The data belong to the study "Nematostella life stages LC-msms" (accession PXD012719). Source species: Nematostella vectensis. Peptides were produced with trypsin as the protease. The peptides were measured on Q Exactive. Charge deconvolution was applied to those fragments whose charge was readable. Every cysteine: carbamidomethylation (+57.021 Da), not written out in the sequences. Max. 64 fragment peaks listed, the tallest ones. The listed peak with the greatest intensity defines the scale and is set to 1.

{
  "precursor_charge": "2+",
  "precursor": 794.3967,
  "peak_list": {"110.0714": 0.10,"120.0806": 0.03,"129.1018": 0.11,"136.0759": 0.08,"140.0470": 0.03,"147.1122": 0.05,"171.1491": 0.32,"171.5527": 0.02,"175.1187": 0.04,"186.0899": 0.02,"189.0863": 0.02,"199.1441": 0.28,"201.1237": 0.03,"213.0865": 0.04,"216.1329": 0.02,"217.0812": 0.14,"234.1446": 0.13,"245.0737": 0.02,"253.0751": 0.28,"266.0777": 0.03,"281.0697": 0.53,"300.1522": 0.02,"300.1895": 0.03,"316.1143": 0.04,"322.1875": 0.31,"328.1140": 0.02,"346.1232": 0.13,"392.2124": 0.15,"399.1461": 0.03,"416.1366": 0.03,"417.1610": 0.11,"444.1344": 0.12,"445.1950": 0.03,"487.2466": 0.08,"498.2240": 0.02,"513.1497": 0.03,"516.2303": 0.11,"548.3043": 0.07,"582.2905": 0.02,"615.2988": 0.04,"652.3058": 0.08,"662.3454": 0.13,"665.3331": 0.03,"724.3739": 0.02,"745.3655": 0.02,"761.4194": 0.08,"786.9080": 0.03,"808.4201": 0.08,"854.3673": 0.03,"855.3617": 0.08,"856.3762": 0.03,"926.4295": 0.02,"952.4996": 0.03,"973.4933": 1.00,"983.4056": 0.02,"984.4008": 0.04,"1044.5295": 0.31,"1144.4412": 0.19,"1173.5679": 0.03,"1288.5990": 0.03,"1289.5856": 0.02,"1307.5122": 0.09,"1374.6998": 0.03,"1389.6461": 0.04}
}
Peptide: VVTDEAPDVNGVSASK - 99%
Formula: C66H110N18O27 | Theoretical neutral mass: 1586.7788 Da | Error: +0.0 ppm | Taxon: Nematostella vectensis | Order not fixed by the main ion series: P7-D8, G11-V12, S13-A14
Peak identities:
- 129.1018: y1-H2O+
- 147.1122: y1+
- 171.1491: a2+
- 189.0863: int. TD-CO
- 199.1441: b2+
- 201.1237: int. VT
- 213.0865: int. PD
- 216.1329: y2-H2O+
- 217.0812: int. TD
- 234.1446: y2+
- 300.1895: b3+
- 316.1143: int. DEA
- 328.1140: int. TDE-H2O
- 346.1232: int. TDE
- 392.2124: y4+
- 417.1610: int. TDEA
- 445.1950: int. VTDE
- 487.2466: y10++
- 548.3043: y6+
- 582.2905: int. PDVNGV
- 615.2988: b6+
- 662.3454: y7+
- 761.4194: y8+
- 973.4933: y10+
- 1044.5295: y11+
- 1173.5679: y12+
- 1288.5990: y13+
- 1389.6461: y14+